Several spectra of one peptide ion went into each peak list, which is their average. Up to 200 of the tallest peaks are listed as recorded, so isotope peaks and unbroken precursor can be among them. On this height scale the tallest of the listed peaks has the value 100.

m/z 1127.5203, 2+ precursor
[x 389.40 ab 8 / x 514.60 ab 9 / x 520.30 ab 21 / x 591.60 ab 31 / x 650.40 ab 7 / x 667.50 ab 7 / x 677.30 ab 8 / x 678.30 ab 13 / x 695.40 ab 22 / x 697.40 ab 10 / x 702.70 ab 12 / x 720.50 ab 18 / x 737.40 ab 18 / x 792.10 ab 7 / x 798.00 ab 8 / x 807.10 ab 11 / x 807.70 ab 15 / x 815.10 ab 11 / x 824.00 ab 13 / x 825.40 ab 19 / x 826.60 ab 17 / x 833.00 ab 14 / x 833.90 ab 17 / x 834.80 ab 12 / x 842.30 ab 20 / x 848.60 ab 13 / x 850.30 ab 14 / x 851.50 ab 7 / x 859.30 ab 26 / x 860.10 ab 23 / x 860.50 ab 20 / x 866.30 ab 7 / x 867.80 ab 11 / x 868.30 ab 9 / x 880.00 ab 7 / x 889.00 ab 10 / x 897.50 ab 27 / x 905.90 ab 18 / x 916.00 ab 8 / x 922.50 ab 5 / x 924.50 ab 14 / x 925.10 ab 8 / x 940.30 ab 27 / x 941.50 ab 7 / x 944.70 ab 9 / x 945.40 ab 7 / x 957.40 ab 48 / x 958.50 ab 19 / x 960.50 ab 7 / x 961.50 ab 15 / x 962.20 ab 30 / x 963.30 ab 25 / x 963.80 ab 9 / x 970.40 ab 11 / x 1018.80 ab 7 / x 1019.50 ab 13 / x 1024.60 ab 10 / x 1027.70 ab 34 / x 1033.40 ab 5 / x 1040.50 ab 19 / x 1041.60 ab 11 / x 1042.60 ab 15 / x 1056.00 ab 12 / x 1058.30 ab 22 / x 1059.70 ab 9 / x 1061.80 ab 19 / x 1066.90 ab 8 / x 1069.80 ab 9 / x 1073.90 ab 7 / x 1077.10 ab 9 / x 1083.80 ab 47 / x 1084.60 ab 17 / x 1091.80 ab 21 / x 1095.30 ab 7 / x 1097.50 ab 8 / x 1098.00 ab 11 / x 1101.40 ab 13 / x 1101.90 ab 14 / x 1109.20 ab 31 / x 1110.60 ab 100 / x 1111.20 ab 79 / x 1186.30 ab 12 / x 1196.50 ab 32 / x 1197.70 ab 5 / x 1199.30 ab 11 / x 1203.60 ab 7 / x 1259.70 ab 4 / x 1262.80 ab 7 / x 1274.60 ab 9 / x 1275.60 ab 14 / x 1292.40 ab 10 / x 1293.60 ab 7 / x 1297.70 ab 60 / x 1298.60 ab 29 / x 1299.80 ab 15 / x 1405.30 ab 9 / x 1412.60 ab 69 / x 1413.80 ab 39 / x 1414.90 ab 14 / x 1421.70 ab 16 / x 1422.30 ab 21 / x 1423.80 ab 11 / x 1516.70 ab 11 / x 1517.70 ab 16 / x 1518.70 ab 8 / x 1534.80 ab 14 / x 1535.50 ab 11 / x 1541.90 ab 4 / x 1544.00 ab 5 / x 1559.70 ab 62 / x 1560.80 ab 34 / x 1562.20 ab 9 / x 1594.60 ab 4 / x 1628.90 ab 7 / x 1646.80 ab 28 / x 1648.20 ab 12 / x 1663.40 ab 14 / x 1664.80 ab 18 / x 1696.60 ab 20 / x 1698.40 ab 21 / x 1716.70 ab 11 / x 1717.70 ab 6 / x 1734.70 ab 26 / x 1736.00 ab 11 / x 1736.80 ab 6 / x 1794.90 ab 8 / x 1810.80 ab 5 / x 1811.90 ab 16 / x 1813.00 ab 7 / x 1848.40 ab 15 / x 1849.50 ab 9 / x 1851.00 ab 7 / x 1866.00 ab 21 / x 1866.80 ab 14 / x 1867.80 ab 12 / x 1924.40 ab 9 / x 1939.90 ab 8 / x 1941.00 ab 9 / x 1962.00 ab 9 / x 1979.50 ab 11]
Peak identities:
389.40: y3
520.30: y4
591.60: y5
677.30: b6-H2O
678.30: b6-NH3
695.40: b6
720.50: y6
825.40: b7-NH3
842.30: b7
905.90: y15++
940.30: b8-NH3
945.40: y8-NH3
957.40: b8
958.50: b8 isotope
970.40: y16++
1058.30: b9
1109.20: y9
1196.50: y10
1197.70: y10 isotope
1292.40: b11
1293.60: b11 isotope
1297.70: y11
1298.60: y11 isotope
1412.60: y12
1421.70: b12
1516.70: b13-H2O
1534.80: b13
1559.70: y13
1560.80: y13 isotope
1696.60: y14
1716.70: b15-H2O
1734.70: b15
1810.80: y15
1939.90: y16
1941.00: y16 isotope
Best match: NSIENHFDTSFELEAMLEK
Reliability: secure, 99%
Mods: none
Elemental formula: C98H148N24O35S
Bond coverage: 14 of 18
From protein: UTP--glucose-1-phosphate uridylyltransferase (galU, P0AEP3)
Position in protein: 66-84
Organism: Escherichia coli
Order taken from the database: N1-I3, L17-K19

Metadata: The sample is from Escherichia coli. For these spectra the fragmentation method was CID. Fragment m/z values are accurate only to about 0.5.